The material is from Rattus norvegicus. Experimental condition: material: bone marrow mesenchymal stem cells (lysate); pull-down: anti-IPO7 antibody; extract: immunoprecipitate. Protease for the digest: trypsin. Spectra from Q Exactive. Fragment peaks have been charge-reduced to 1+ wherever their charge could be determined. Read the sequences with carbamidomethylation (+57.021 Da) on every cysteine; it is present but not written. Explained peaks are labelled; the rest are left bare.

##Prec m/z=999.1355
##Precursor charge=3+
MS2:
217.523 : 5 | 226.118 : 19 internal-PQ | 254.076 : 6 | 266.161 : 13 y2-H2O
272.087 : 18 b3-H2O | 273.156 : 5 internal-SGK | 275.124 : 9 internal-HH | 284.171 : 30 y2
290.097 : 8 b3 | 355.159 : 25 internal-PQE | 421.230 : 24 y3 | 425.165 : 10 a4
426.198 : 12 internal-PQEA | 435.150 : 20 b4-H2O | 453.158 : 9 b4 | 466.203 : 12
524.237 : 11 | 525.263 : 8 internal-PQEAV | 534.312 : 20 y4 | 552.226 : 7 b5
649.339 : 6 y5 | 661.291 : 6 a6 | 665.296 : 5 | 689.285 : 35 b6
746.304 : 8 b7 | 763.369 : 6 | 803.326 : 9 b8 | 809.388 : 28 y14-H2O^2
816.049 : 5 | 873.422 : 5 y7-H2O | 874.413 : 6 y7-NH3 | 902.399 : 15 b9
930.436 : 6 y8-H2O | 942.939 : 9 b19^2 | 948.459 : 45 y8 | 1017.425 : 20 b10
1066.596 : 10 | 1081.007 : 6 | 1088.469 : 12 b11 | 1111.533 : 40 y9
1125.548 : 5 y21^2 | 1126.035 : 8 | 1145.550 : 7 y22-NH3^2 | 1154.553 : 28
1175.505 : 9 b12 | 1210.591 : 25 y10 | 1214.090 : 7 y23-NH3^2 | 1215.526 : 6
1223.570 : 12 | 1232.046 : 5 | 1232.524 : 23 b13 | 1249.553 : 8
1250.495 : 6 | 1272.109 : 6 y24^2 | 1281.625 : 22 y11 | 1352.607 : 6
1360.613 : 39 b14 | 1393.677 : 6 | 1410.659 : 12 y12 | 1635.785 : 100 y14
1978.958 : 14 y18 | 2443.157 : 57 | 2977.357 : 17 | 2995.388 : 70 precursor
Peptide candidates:
#1 N[Deamidated]SSYVHGGVDASGKPQEAVYGQNDIHHK: 98%
Mods: deamidation on N1; Monoisotopic mass: 2994.3856 Da; Explained intensity: 79%; Bonds covered: 21 of 27; Protein match: G3BP stress granule assembly factor 2 (G3bp2, A0ABK0L449); Protein positions: 54-81; Taxon: Rattus norvegicus